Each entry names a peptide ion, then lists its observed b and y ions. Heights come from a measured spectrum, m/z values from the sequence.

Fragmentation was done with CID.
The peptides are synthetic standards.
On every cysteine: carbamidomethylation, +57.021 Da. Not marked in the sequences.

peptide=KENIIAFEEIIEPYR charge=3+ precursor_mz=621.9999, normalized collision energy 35
243.140	70	b4^2
258.145	10	b2
299.682	10	b5^2
338.182	30	y2
339.184	80	y5^2
372.188	50	b3
395.727	100	y6^2
408.734	10	b7^2
435.235	649	y3
460.248	70	y7^2
473.256	70	b8^2
485.272	80	b4
524.769	50	y8^2
537.777	829	b9^2
564.278	999	y4
594.319	969	b10^2
598.356	110	b5
633.822	30	y10^2
650.861	959	b11^2
669.393	60	b6
677.362	889	y5
690.364	30	y11^2
715.382	340	b12^2
746.906	60	y12^2
763.909	40	b13^2
790.446	130	y6
803.927	60	y13^2
816.461	150	b7
845.440	40	b14^2
868.449	130	y14^2
919.488	70	y7
945.504	70	b8
1074.547	210	b9
1187.631	110	b10

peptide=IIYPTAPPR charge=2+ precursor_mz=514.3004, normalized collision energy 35
227.175	220	b2
319.685	140	y6^2
369.224	120	y3
390.239	340	b3
401.216	999	y7^2
440.262	20	y4
457.758	20	y8^2
541.309	30	y5
638.362	789	y6
659.376	90	b6
801.425	490	y7

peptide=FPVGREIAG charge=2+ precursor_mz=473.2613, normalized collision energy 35
147.076	20	y2
245.128	120	b2
344.197	70	b3
351.201	70	y7^2
399.727	999	y8^2
435.745	330	b8^2
545.304	10	y5
557.319	10	b5
602.326	250	y6
686.362	30	b6
701.394	370	y7
798.447	60	y8
799.446	120	b7

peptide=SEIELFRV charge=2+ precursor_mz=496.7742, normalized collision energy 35
217.082	400	b2
274.187	180	y2
330.166	210	b3
388.737	360	y6^2
421.256	450	y3
438.235	999	b7^2
453.258	30	y7^2
459.209	210	b4
534.340	320	y4
572.293	210	b5
663.382	539	y5
719.361	110	b6
776.466	679	y6
875.462	160	b7

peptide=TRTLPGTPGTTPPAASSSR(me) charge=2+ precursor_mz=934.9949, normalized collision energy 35
276.167	20	y2
359.204	70	b3
444.233	80	y9^2
450.231	50	y4
472.288	160	b4
521.268	60	y5
542.293	20	b11^2
569.341	20	b5
571.794	120	y12^2
592.305	40	y6
622.318	20	y13^2
626.362	60	b6
639.346	20	b13^2
650.828	10	y14^2
689.358	40	y7
699.355	220	y15^2
710.383	110	b15^2
727.410	320	b7
753.899	10	b16^2
755.897	110	y16^2
786.410	589	y8
797.415	10	b17^2
840.931	20	b18^2
881.484	80	b9
884.471	80	y18^2
887.458	190	y9
982.532	90	b10
988.506	90	y10
1045.527	70	y11
1083.579	629	b11
1142.580	999	y12
1180.632	30	b12
1243.628	70	y13
1277.685	10	b13
1300.649	100	y14
1348.722	120	b14
1397.702	529	y15
1419.759	120	b15
1506.791	50	b16
1510.786	120	y16
1593.823	80	b17
1611.834	110	y17
1680.855	180	b18

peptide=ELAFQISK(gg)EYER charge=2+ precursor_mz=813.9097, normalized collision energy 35
243.134	20	b2
304.162	70	y2
314.171	40	b3
461.239	40	b4
463.222	10	y6^2
467.225	210	y3
516.280	20	b8^2
519.764	30	y7^2
580.801	10	b9^2
583.794	50	y8^2
589.298	130	b5
596.267	290	y4
657.328	430	y9^2
662.333	60	b10^2
692.846	360	y10^2
702.382	140	b6
726.854	40	b11^2
749.388	120	y11^2
789.414	110	b7
838.405	220	y5
925.437	999	y6
1031.552	100	b8
1038.521	509	y7
1160.595	70	b9
1166.580	310	y8
1313.648	100	y9
1323.658	60	b10
1384.686	20	y10
1452.701	60	b11

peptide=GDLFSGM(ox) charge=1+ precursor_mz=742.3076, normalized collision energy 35
223.075	50	y2
286.140	110	b3
310.107	819	y3
433.208	210	b4
457.175	699	y4
520.240	819	b5
570.259	450	y5
577.262	999	b6

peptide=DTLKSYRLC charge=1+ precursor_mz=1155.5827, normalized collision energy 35
545.293	10	b5
611.297	20	y4
698.329	30	y5
708.356	10	b6
826.424	20	y6
864.457	170	b7
939.508	30	y7
977.541	170	b8
1040.556	999	y8

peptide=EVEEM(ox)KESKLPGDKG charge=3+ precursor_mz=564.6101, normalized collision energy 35
204.134	74	y2
237.121	37	y5^2
293.663	111	y6^2
358.161	37	b3
401.227	666	y8^2
465.748	111	y9^2
473.235	999	y5
487.203	111	b4
489.708	74	b8^2
529.796	111	y10^2
553.755	666	b9^2
586.320	259	y6
603.313	111	y11^2
610.297	185	b10^2
658.824	222	b11^2
667.835	111	y12^2
714.414	74	y7
732.356	703	y13^2
744.848	222	b13^2
781.890	148	y14^2
801.446	37	y8
891.376	111	b7

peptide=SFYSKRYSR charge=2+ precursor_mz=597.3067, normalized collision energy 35
175.119	344	y1
235.108	827	b2
262.151	172	y2
307.153	34	b5^2
355.209	517	y5^2
385.203	138	b6^2
398.171	172	b3
398.725	792	y6^2
425.214	999	y3
480.257	792	y7^2
485.203	241	b4
510.251	103	b8^2
553.791	379	y8^2
581.315	723	y4
613.298	69	b5
709.410	207	y5
769.399	448	b6
796.442	276	y6
932.462	344	b7
959.506	34	y7
1019.495	999	b8